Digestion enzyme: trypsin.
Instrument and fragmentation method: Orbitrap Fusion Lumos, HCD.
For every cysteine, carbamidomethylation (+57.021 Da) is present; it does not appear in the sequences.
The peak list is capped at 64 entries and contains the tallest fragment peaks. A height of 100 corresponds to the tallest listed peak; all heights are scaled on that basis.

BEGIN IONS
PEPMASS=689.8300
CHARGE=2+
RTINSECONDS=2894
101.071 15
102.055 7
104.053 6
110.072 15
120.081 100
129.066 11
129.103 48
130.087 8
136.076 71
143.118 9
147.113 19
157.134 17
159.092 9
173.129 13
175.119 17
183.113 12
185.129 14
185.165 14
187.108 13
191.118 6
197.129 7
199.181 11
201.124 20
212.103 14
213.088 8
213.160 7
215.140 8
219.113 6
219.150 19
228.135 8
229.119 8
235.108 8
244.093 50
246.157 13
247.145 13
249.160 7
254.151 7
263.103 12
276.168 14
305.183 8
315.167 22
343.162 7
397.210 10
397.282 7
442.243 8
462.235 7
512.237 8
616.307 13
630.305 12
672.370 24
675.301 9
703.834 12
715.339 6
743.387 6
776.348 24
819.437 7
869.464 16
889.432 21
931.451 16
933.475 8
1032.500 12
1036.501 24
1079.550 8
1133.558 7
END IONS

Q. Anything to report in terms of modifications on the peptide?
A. No, none.

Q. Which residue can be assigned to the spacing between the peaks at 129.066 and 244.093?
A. The gap amounts to 115.027; the matching residue is aspartate (D) at residue mass 115.027.

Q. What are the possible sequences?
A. AGDVFLTYDSYK
Certainty: 0.99

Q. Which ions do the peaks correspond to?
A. 147.113 is y1, 397.210 is y3, 512.237 is y4, 675.301 is y5, 776.348 is y6, 889.432 is y7, 1036.501 is y8, 129.066 is b2, 244.093 is b3, 343.162 is b4, 129.103 is y1-H2O, 130.087 is y1-NH3, 101.071 is a2, 315.167 is a4, 120.081 is immonium F, 136.076 is immonium Y
Likely also present: VFAENFPIADTR, charge 2, m/z 690.35; its peaks: 175.119 is y1, 247.145 is b2, 276.168 is y2, 462.235 is y4, 672.370 is y6, 819.437 is y7, 933.475 is y8, 1133.558 is y10